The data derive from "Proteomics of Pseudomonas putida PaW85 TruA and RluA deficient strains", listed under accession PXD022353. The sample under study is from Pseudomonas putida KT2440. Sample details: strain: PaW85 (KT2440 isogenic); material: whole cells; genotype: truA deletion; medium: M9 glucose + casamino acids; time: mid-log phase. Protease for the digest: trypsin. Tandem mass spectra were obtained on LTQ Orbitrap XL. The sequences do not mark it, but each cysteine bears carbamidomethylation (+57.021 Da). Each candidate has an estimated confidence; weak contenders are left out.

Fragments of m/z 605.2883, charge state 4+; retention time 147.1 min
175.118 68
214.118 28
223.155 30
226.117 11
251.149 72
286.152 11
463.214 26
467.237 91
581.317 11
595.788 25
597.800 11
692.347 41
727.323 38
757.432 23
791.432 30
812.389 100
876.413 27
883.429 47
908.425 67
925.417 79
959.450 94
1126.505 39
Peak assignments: y(1) +R = 175.12, y(5) = 727.32, y(7) +PT = 925.42, y(7) 2+ = 463.21, y(9) +SN = 1126.51, b(3) +RYF = 467.24, b(5) +PQ = 692.35, b(7) +SE = 908.43, int(PQ) = 226.12, int(VW) = 286.15
Suggested sequence: RYFPQSEVWVSNPTWDNHR
Probability: 0.90
Molecular formula: C110H152N32O31
Theoretical neutral mass: 2417.1301 Da
Error: -2.5 ppm
Matched intensity: 48%
Bonds covered: 7 of 18
Protein match: Aminotransferase (amaC, Q88GX7)
Species: Pseudomonas putida
Measured neutral mass: 2417.124 Da